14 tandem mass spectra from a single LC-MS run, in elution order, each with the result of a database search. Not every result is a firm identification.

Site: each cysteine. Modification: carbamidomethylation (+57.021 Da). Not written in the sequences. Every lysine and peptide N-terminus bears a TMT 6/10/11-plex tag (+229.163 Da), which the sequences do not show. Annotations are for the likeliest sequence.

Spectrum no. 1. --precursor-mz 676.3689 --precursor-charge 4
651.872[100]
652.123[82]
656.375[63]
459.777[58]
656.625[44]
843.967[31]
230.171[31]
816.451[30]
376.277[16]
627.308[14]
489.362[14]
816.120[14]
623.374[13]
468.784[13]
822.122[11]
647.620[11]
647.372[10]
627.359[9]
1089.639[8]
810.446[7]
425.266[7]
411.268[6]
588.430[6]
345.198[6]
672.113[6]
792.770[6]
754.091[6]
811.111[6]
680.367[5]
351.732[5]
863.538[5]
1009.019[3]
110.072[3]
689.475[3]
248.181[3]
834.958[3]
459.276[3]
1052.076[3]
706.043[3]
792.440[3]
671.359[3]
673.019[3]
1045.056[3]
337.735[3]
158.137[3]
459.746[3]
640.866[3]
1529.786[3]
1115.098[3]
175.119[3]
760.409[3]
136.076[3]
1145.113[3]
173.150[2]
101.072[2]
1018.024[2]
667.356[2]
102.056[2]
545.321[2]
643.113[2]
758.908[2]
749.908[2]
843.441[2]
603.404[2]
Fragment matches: 376.28 [y1+]; 489.36 [y2+]; 588.43 [y3+]; 689.48 [y4+]; 863.54 [y6+]; 1089.64 [y8+]; 545.32 [y8++]; 623.37 [y9++]; 843.97 [y13++]; 345.20 [b1+]; 351.73 [b2++]; 425.27 [b3++]; 834.96 [y13-H2O++]; 459.78 [b4-H3PO4++]; 680.37 [b8-H3PO4++]; 1009.02 [b14-H3PO4++]; 1115.10 [b16-H3PO4++]; 651.87 [parent-H3PO4++++]; 672.11 [parent-NH3++++]; 101.07 [immonium Q]; 102.06 [immonium E]; 230.17 [cleaved tag]; 652.12 [parent-H3PO4++++ 13C]
Interpretation: DKFS(ph)PTQDRPESSTVLK, strong, 95% or DKFSPT(ph)QDRPESSTVLK, very weak, 5%
Intensity explained: 56%
Organism: Mus musculus

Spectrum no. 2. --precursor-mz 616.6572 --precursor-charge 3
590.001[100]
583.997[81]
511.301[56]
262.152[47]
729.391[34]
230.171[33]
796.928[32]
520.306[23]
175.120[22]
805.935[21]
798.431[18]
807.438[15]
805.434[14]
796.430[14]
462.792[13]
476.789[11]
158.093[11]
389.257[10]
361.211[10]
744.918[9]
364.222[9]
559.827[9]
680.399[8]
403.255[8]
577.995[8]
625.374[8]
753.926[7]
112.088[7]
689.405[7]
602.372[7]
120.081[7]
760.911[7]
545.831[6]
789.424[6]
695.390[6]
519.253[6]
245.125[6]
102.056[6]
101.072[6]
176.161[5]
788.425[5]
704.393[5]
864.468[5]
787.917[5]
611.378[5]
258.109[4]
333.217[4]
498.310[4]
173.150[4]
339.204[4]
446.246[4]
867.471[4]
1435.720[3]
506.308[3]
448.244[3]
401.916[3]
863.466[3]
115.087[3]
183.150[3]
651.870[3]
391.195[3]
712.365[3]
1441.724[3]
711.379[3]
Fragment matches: 175.12 [y1+]; 262.15 [y2+]; 391.20 [y3+]; 519.25 [y4+]; 729.39 [y6+]; 361.21 [b1+]; 448.24 [b2+]; 403.26 [b3++]; 476.79 [b4++]; 158.09 [y1-NH3+]; 245.13 [y2-NH3+]; 711.38 [y6-H2O+]; 712.37 [y6-NH3+]; 651.87 [y9-H3PO4++]; 695.39 [y10-H3PO4++]; 511.30 [b5-H3PO4++]; 559.83 [b6-H3PO4++]; 680.40 [b8-H3PO4++]; 744.92 [b9-H3PO4++]; 333.22 [a1+]; 584.00 [parent-H3PO4+++]; 258.11 [int QE]; 339.20 [int PIQ]; 101.07 [immonium Q]; 102.06 [immonium E]; 112.09 [immonium R-NH3]; 120.08 [immonium F]; 230.17 [cleaved tag]
Interpretation: MSKFS(ph)PIQESR, very strong, 99%
Intensity explained: 51%
Organism: Mus musculus

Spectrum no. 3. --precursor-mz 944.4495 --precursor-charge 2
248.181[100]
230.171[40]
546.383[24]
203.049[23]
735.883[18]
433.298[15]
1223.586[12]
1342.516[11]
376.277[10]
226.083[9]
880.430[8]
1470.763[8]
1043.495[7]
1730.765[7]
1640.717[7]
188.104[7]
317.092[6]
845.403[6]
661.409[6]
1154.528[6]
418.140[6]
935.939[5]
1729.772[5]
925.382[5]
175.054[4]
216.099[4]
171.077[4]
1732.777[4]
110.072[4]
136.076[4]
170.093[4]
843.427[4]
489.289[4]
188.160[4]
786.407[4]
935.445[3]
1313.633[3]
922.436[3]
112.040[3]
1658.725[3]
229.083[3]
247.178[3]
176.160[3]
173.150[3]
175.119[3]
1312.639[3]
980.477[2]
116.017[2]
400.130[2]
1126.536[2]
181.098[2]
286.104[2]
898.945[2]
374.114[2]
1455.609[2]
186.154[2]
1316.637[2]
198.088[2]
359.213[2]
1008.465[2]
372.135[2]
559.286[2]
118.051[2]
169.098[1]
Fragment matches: 376.28 [y1+]; 433.30 [y2+]; 546.38 [y3+]; 661.41 [y4+]; 1455.61 [b10+]; 935.45 [parent-H2O++]; 935.94 [parent-NH3++]; 136.08 [immonium Y]; 230.17 [cleaved tag]
Interpretation: GRSSLY(ph)SS(ph)DIGK, very weak, 25% or GRSS(ph)LY(ph)SSDIGK, very weak, 10% or GRS(ph)SLY(ph)SSDIGK, very weak, 10% or GRSSLY(ph)S(ph)SDIGK, very weak, 10%

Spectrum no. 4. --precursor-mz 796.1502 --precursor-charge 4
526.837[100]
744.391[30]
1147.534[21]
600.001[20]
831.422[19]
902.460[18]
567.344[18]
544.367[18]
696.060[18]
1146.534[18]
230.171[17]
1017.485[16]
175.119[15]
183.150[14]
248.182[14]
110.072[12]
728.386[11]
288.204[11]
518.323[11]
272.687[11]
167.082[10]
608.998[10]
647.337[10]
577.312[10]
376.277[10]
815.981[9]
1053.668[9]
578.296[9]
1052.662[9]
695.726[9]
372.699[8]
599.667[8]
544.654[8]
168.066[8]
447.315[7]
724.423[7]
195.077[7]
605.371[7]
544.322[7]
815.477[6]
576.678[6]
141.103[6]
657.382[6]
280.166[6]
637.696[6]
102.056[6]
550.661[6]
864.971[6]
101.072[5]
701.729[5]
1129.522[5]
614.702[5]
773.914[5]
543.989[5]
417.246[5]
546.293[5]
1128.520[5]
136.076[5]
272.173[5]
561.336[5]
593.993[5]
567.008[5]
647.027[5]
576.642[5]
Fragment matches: 175.12 [y1+]; 288.20 [y2+]; 417.25 [y3+]; 546.29 [y4+]; 647.34 [y5+]; 744.39 [y6+]; 372.70 [y6++]; 831.42 [y7+]; 902.46 [y8+]; 1017.49 [y9+]; 1146.53 [y10+]; 1128.52 [y10-H2O+]; 1052.66 [b5-H3PO4+]; 526.84 [b5-H3PO4++]; 724.42 [b9-H3PO4++]; 102.06 [immonium E]; 230.17 [cleaved tag]; 1053.67 [b5-H3PO4+ 13C]; 1129.52 [y10-H2O+ 13C]; 1147.53 [y10+ 13C]
Interpretation: ERPKT(ph)PPSNLS(ph)PIEDASPTEELR, strong, 95%
Intensity explained: 47%
Organism: Mus musculus

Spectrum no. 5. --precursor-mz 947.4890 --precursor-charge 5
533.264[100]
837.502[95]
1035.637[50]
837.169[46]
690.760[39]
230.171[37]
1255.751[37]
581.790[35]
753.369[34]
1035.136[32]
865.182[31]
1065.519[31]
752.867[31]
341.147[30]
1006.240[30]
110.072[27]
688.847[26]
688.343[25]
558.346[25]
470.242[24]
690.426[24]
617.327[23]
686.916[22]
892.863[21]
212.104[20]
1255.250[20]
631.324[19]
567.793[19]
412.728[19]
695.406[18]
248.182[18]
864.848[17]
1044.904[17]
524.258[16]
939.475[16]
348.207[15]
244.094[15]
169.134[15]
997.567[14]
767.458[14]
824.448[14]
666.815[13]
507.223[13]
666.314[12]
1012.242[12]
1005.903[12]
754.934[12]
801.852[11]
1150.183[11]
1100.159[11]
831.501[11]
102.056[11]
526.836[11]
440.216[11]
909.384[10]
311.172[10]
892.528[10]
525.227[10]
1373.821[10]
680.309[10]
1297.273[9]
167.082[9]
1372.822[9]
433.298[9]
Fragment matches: 433.30 [y2+]; 1372.82 [y8+]; 686.92 [y8++]; 1035.14 [y12++]; 690.43 [y12+++]; 1150.18 [y14++]; 1255.25 [y16++]; 837.17 [y16+++]; 558.35 [b3+]; 695.41 [b4+]; 348.21 [b4++]; 824.45 [b5+]; 412.73 [b5++]; 939.48 [b6+]; 470.24 [b6++]; 680.31 [b10++]; 801.85 [b12++]; 1065.52 [b8-H3PO4+]; 533.26 [b8-H3PO4++]; 581.79 [b9-H3PO4++]; 631.32 [b10-H3PO4++]; 688.34 [b11-H3PO4++]; 752.87 [b12-H3PO4++]; 212.10 [int PN]; 244.09 [int NE]; 311.17 [int PVN]; 341.15 [int NEP]; 440.22 [int PVNE]; 102.06 [immonium E]; 110.07 [immonium H]; 230.17 [cleaved tag]; 688.85 [b11-H3PO4++ 13C]; 690.76 [y12+++ 13C]; 753.37 [b12-H3PO4++ 13C]; 837.50 [y16+++ 13C]; 1035.64 [y12++ 13C]; 1255.75 [y16++ 13C]; 1373.82 [y8+ 13C]
Interpretation: ITNHEDGS(ph)PVNEPNETT(ph)PLTEPEKLPLKEENGK, moderate, 75% or ITNHEDGS(ph)PVNEPNET(ph)TPLTEPEKLPLKEENGK, very weak, 15%
Organism: Mus musculus

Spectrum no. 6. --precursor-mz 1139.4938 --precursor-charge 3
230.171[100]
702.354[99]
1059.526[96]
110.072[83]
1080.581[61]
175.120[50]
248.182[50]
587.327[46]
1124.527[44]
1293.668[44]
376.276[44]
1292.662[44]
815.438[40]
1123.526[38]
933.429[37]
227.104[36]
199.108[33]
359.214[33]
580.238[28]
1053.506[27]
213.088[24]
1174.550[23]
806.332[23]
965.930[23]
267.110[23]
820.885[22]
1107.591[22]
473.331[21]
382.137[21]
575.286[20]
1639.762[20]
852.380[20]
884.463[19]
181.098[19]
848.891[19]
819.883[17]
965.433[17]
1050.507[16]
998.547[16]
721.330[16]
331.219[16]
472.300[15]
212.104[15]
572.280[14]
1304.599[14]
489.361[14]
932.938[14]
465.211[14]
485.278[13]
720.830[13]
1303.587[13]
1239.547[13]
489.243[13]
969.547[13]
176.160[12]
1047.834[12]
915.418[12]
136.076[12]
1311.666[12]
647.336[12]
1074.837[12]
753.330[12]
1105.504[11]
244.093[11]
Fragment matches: 175.12 [y1+]; 489.24 [y4+]; 1123.53 [y9+]; 359.21 [b1+]; 472.30 [b2+]; 587.33 [b3+]; 702.35 [b4+]; 815.44 [b5+]; 572.28 [y5-CH4SO+]; 1059.53 [y9-CH4SO+]; 1174.55 [y10-CH4SO+]; 884.46 [b6-H3PO4+]; 331.22 [a1+]; 382.14 [int HED]; 465.21 [int EPTH]; 580.24 [int PTHED]; 110.07 [immonium H]; 136.08 [immonium Y]; 230.17 [cleaved tag]; 1124.53 [y9+ 13C]
Interpretation: ELDDIS(ph)LT(ph)PDPEPTHEDPNYLM(ox)ANER, weak, 45% or ELDDIS(ph)LTPDPEPT(ph)HEDPNYLM(ox)ANER, very weak, 25% or ELDDISLT(ph)PDPEPT(ph)HEDPNYLM(ox)ANER, very weak, 20%

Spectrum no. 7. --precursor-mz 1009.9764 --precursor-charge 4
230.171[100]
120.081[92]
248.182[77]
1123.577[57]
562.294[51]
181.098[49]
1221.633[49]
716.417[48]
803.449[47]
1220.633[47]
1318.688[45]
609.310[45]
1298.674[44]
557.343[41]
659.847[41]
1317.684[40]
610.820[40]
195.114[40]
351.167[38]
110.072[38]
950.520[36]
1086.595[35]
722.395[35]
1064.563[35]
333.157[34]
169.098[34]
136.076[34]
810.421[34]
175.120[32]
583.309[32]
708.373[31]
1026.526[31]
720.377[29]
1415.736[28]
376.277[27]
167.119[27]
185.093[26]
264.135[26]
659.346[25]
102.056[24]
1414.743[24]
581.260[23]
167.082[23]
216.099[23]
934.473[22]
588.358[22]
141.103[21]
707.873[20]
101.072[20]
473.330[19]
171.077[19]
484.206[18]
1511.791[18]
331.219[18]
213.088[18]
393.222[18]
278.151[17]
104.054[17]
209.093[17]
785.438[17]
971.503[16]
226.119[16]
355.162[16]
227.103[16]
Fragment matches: 175.12 [y1+]; 557.34 [y5+]; 1026.53 [y9+]; 1123.58 [y10+]; 562.29 [y10++]; 1220.63 [y11+]; 610.82 [y11++]; 1317.68 [y12+]; 659.35 [y12++]; 1414.74 [y13+]; 707.87 [y13++]; 1511.79 [y14+]; 331.22 [b1+]; 588.36 [b4+]; 716.42 [b5+]; 803.45 [b6+]; 950.52 [b7+]; 1064.56 [b8+]; 785.44 [b6-H2O+]; 473.33 [a3+]; 101.07 [immonium Q]; 102.06 [immonium E]; 104.05 [immonium M]; 120.08 [immonium F]; 230.17 [cleaved tag]; 708.37 [y13++ 13C]; 1221.63 [y11+ 13C]; 1318.69 [y12+ 13C]; 1415.74 [y13+ 13C]
Interpretation: TLGSQSFNTSDSTMLT(ph)PPSS(ph)PPPPPPPNEEPATLR, very weak, 20% or TLGSQSFNTSDS(ph)TMLTPPSS(ph)PPPPPPPNEEPATLR, very weak, 10% or TLGSQSFNTSDS(ph)TMLT(ph)PPSSPPPPPPPNEEPATLR, very weak, 5% or TLGSQSFNTS(ph)DSTMLTPPSS(ph)PPPPPPPNEEPATLR, very weak, 5%

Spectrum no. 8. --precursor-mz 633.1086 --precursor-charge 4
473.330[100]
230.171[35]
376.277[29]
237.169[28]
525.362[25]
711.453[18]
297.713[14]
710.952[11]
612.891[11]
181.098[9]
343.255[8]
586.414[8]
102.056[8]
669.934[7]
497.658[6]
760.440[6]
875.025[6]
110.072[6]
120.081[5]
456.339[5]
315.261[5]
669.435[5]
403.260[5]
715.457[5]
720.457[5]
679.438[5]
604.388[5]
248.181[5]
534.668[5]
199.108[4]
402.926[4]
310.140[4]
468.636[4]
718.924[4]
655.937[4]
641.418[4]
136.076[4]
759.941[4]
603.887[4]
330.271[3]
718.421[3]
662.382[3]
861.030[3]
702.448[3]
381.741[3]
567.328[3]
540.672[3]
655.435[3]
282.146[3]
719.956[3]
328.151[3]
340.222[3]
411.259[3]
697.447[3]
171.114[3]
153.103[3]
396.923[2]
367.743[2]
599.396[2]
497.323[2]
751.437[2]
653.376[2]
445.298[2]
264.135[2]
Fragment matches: 376.28 [y1+]; 473.33 [y2+]; 237.17 [y2++]; 586.41 [y3+]; 715.46 [y4+]; 343.26 [b1+]; 456.34 [b2+]; 718.42 [b9++]; 697.45 [y4-H2O+]; 525.36 [b3-H3PO4+]; 679.44 [b5-H3PO4+]; 612.89 [b8-H3PO4++]; 669.44 [b9-H3PO4++]; 759.94 [b10-H3PO4++]; 315.26 [a1+]; 171.11 [int PT-CO]; 181.10 [int PT-H2O]; 199.11 [int PT]; 310.14 [int PTE-H2O]; 328.15 [int PTE]; 445.30 [int SK]; 102.06 [immonium E]; 230.17 [cleaved tag]; 669.93 [b9-H3PO4++ 13C]; 718.92 [b9++ 13C]; 760.44 [b10-H3PO4++ 13C]
Interpretation: LLS(ph)PGTSKIT(ph)PTELPK, moderate, 80% or LLS(ph)PGTSKITPT(ph)ELPK, very weak, 15%
Organism: Mus musculus

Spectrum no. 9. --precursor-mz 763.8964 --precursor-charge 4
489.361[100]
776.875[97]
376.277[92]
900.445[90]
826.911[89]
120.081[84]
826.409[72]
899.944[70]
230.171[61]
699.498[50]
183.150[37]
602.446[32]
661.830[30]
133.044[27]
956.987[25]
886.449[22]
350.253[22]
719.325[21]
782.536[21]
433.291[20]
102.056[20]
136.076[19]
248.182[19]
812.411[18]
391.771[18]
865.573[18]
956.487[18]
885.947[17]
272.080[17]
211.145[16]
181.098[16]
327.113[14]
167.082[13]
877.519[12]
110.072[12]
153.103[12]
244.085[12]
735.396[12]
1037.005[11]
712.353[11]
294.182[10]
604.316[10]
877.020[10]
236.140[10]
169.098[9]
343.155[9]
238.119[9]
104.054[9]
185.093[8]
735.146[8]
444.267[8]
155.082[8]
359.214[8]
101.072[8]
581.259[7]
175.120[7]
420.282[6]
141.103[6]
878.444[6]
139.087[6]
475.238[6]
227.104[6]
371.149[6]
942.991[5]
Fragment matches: 376.28 [y1+]; 489.36 [y2+]; 602.45 [y3+]; 699.50 [y4+]; 350.25 [y4++]; 359.21 [b1+]; 719.33 [b4+]; 604.32 [b6++]; 661.83 [b7++]; 712.35 [b8++]; 776.88 [b9++]; 826.41 [b10++]; 899.94 [b11++]; 956.49 [b12++]; 782.54 [y5-H3PO4+]; 391.77 [y5-H3PO4++]; 183.15 [int PL-CO]; 211.15 [int PL]; 102.06 [immonium E]; 104.05 [immonium M]; 120.08 [immonium F]; 133.04 [immonium C(cam)]; 230.17 [cleaved tag]; 826.91 [b10++ 13C]; 900.45 [b11++ 13C]; 956.99 [b12++ 13C]
Interpretation: EMNDMKDTEVFICTT(ph)PLLK, very strong, 99%
Intensity explained: 73%
Organism: Mus musculus

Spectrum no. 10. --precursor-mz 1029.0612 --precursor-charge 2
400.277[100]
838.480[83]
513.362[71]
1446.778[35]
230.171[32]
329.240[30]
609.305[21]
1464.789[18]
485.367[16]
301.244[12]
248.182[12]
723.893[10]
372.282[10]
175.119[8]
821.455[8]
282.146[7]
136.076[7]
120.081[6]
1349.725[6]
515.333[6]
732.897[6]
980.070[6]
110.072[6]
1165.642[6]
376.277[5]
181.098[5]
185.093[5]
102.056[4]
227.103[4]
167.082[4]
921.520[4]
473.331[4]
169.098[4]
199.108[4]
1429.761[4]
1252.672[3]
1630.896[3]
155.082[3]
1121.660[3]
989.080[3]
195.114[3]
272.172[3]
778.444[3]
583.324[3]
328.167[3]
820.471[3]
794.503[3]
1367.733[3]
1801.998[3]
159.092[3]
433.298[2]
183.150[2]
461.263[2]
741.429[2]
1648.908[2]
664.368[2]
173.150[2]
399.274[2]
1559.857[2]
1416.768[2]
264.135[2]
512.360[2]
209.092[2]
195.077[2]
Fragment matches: 175.12 [y1+]; 515.33 [y4+]; 741.43 [y6+]; 838.48 [y7+]; 329.24 [b1+]; 400.28 [b2+]; 513.36 [b3+]; 794.50 [b6+]; 820.47 [y7-H2O+]; 821.46 [y7-NH3+]; 921.52 [y8-H3PO4+]; 461.26 [y8-H3PO4++]; 1165.64 [y10-H3PO4+]; 583.32 [y10-H3PO4++]; 1252.67 [y11-H3PO4+]; 1349.73 [y12-H3PO4+]; 1446.78 [y13-H3PO4+]; 723.89 [y13-H3PO4++]; 1559.86 [y14-H3PO4+]; 1630.90 [y15-H3PO4+]; 1121.66 [b9-H3PO4+]; 301.24 [a1+]; 372.28 [a2+]; 485.37 [a3+]; 980.07 [parent-H3PO4++]; 167.08 [int PS-H2O]; 185.09 [int PS]; 195.11 [int PP]; 199.11 [int PE-CO]; 209.09 [int PE-H2O]; 227.10 [int PE]; 264.14 [int PPS-H2O]; 282.15 [int PPS]; 664.37 [int PPELNL]; 102.06 [immonium E]; 120.08 [immonium F]; 230.17 [cleaved tag]
Interpretation: VAIPPSPFT(ph)PPELNLR, very strong, 99%
Intensity explained: 80%
Organism: Mus musculus

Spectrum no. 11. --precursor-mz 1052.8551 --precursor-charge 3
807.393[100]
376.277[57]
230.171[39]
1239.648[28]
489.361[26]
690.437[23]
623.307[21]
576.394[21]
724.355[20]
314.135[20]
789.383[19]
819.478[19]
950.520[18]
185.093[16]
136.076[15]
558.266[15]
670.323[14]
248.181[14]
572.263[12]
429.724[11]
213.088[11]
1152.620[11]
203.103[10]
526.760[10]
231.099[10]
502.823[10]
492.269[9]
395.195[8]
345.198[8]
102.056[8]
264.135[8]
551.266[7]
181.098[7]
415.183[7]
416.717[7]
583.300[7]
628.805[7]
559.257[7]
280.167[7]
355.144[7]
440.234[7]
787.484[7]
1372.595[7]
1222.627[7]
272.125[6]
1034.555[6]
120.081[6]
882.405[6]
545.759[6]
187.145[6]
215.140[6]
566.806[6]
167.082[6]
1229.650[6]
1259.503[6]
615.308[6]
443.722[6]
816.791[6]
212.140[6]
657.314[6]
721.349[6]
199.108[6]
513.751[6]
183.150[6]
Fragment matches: 376.28 [y1+]; 489.36 [y2+]; 576.39 [y3+]; 690.44 [y4+]; 819.48 [y5+]; 950.52 [y6+]; 1152.62 [y8+]; 1239.65 [y9+]; 345.20 [b1+]; 492.27 [b2+]; 623.31 [b3+]; 724.36 [b4+]; 1259.50 [b8+]; 1372.60 [b9+]; 1222.63 [y9-NH3+]; 807.39 [b5-H3PO4+]; 185.09 [int TT-H2O]; 187.15 [int IT-CO]; 203.10 [int TT]; 213.09 [int TE-H2O]; 215.14 [int IT]; 231.10 [int TE]; 355.14 [int PPC]; 670.32 [int PPCITT]; 102.06 [immonium E]; 120.08 [immonium F]; 230.17 [cleaved tag]
Interpretation: DFMTT(ph)PPCITTETISTTMENSLK, strong, 90%
Intensity explained: 63%
Organism: Mus musculus

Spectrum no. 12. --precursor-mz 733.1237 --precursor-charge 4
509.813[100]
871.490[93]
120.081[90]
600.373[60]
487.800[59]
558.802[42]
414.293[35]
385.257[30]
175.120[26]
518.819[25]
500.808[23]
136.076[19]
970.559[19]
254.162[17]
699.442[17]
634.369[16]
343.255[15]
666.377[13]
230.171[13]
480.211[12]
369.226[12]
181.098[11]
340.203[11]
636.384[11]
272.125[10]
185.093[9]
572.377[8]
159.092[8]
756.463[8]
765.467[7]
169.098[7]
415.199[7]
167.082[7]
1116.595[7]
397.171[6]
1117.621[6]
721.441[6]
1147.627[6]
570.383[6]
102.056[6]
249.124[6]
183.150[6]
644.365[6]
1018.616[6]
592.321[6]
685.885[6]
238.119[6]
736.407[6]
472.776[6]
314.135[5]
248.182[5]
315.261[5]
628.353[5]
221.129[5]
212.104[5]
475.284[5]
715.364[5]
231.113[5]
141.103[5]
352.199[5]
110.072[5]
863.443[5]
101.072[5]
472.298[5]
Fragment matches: 175.12 [y1+]; 385.26 [y3+]; 863.44 [y7+]; 1116.60 [y9+]; 558.80 [y9++]; 715.36 [y12++]; 343.26 [b1+]; 414.29 [b2+]; 600.37 [b3+]; 699.44 [b4+]; 756.46 [b5+]; 871.49 [b6+]; 970.56 [b7+]; 1117.62 [b8+]; 765.47 [y7-H3PO4+]; 1018.62 [y9-H3PO4+]; 509.81 [y9-H3PO4++]; 666.38 [y12-H3PO4++]; 315.26 [a1+]; 572.38 [a3+]; 221.13 [int FT-CO]; 231.11 [int FT-H2O]; 249.12 [int FT]; 254.16 [int PR]; 272.13 [int VGD]; 314.14 [int PTD]; 120.08 [immonium F]; 159.09 [immonium W]; 230.17 [cleaved tag]
Interpretation: LAWVGDVFTTT(ph)PTDPRPLTS(ph)PLR, weak, 50% or LAWVGDVFTTT(ph)PTDPRPLT(ph)SPLR, very weak, 25% or LAWVGDVFTT(ph)TPTDPRPLTS(ph)PLR, very weak, 5% or LAWVGDVFT(ph)TTPTDPRPLTS(ph)PLR, very weak, 5%
Organism: Mus musculus

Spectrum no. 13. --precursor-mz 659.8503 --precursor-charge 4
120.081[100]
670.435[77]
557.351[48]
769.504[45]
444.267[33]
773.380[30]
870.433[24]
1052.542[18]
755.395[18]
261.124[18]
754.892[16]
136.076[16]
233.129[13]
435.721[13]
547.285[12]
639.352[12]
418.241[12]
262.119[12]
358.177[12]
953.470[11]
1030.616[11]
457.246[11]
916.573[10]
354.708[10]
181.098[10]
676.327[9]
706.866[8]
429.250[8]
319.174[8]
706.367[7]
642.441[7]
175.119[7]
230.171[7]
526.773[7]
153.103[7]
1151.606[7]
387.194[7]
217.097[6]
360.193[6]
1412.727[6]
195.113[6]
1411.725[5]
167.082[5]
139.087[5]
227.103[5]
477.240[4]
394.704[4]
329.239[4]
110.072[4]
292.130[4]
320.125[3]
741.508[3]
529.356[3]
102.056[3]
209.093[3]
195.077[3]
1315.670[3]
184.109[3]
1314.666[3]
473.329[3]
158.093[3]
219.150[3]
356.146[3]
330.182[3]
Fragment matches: 175.12 [y1+]; 319.17 [y3+]; 418.24 [y4+]; 547.29 [y5+]; 676.33 [y6+]; 773.38 [y7+]; 387.19 [y7++]; 870.43 [y8+]; 435.72 [y8++]; 329.24 [b1+]; 444.27 [b2+]; 557.35 [b3+]; 670.44 [b4+]; 769.50 [b5+]; 916.57 [b6+]; 1030.62 [b7+]; 158.09 [y1-NH3+]; 953.47 [y9-H3PO4+]; 477.24 [y9-H3PO4++]; 1052.54 [y10-H3PO4+]; 526.77 [y10-H3PO4++]; 1151.61 [y11-H3PO4+]; 1314.67 [y12-H3PO4+]; 1411.73 [y13-H3PO4+]; 706.37 [y13-H3PO4++]; 754.89 [y14-H3PO4++]; 529.36 [a3+]; 642.44 [a4+]; 741.51 [a5+]; 195.11 [int PP]; 209.09 [int PE-H2O]; 227.10 [int PE]; 233.13 [int PY-CO]; 261.12 [int PY]; 262.12 [int FN]; 356.15 [int PEE]; 358.18 [int PPY]; 360.19 [int PYV]; 457.25 [int PPYV]; 102.06 [immonium E]; 120.08 [immonium F]; 136.08 [immonium Y]; 230.17 [cleaved tag]; 706.87 [y13-H3PO4++ 13C]; 755.40 [y14-H3PO4++ 13C]; 1315.67 [y12-H3PO4+ 13C]; 1412.73 [y13-H3PO4+ 13C]
Interpretation: VDLLVFNPPYVVT(ph)PPEEVGSR, very strong, 99%
Intensity explained: 88%

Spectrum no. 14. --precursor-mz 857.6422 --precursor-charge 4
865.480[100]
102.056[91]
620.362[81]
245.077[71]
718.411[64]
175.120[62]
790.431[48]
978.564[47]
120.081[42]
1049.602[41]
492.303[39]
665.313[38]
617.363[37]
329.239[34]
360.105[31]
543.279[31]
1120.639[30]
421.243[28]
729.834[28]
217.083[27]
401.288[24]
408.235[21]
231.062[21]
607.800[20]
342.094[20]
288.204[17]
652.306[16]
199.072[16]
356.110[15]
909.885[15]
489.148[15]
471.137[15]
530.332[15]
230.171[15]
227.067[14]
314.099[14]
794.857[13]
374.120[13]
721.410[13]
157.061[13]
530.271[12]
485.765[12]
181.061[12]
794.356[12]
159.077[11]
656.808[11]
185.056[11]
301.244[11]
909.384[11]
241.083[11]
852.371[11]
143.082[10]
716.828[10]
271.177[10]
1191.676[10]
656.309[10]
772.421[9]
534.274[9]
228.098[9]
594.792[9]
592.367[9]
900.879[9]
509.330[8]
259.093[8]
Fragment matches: 175.12 [y1+]; 288.20 [y2+]; 401.29 [y3+]; 530.33 [y4+]; 617.36 [y5+]; 718.41 [y6+]; 865.48 [y7+]; 978.56 [y8+]; 1049.60 [y9+]; 1120.64 [y10+]; 1191.68 [y11+]; 329.24 [b1+]; 492.30 [b2+]; 620.36 [b3+]; 721.41 [b4+]; 271.18 [y2-NH3+]; 790.43 [b5-H3PO4+]; 301.24 [a1+]; 592.37 [a3+]; 143.08 [int AA]; 159.08 [int SA]; 199.07 [int TD-H2O]; 217.08 [int TD]; 227.07 [int DE-H2O]; 231.06 [int DD]; 241.08 [int EE-H2O]; 245.08 [int DE]; 259.09 [int EE]; 342.09 [int DED-H2O]; 356.11 [int EDE-H2O]; 360.11 [int DED]; 374.12 [int EDE]; 489.15 [int DEDE]; 102.06 [immonium E]; 120.08 [immonium F]; 230.17 [cleaved tag]
Interpretation: VYQTS(ph)PTDEDEEDDESSAAALFTSELLR, strong, 95%
Intensity explained: 73%
Organism: Mus musculus

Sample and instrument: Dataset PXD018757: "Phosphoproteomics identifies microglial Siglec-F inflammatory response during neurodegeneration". The biological material was derived from Mus musculus. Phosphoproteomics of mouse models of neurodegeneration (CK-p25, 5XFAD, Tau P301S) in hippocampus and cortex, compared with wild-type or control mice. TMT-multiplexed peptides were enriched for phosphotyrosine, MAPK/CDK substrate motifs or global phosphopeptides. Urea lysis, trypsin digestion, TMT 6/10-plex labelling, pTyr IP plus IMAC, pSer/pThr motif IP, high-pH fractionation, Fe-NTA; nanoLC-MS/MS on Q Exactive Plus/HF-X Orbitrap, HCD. Recorded for this sample: method: TMT labelled, phosphopeptide enrichment, LC-MS/MS. For digestion, trypsin was used. For these spectra the fragmentation method was HCD.